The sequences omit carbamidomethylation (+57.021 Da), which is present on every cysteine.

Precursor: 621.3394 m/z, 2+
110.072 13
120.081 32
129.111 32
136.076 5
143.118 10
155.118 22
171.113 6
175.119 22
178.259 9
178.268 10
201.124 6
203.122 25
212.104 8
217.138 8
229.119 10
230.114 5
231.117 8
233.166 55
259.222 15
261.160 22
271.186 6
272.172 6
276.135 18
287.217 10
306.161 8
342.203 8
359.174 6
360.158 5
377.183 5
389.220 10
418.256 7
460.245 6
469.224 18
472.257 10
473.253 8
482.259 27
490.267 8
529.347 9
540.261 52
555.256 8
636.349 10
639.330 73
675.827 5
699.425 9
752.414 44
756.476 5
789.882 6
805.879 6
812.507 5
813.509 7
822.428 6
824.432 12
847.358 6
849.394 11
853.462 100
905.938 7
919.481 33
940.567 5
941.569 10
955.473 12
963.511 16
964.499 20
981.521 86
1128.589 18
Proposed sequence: IFQTLVAYMR
Assignment confidence: 99%
Modifications: none
Chemical formula: C58H92N14O14S
Mass error: +0.3 ppm
Matched intensity: 64%
Cleavages seen: 9 of 9
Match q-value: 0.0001
Organism: Rhizobium etli
Order taken from the database: none
Ions assigned:
m/z 120.081: imm. F
m/z 136.076: imm. Y
m/z 143.118: internal VA-CO
m/z 171.113: internal VA
m/z 175.119: y1+
m/z 212.104: internal QT-H2O
m/z 230.114: internal QT
m/z 233.166: a2+
m/z 261.160: b2+
m/z 276.135: internal FQ
m/z 306.161: y2+
m/z 359.174: internal FQT-H2O
m/z 377.183: internal FQT
m/z 389.220: b3+
m/z 469.224: y3+
m/z 472.257: b4-H2O+
m/z 482.259: y8-H2O++
m/z 490.267: b4+
m/z 540.261: y4+
m/z 639.330: y5+
m/z 752.414: y6+
m/z 853.462: y7+
m/z 963.511: y8-H2O+
m/z 964.499: y8-NH3+
m/z 981.521: y8+
m/z 1128.589: y9+

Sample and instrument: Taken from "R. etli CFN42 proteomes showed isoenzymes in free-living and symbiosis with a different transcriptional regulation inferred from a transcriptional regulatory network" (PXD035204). The material is from Rhizobium etli CFN 42. Recorded for this sample: strain: CFN42; material: free-living cells; setting: free-living culture; time: 6 h growth; medium: minimal medium with ammonium chloride and succinate. Cleaved with trypsin. Setup: LTQ, HCD.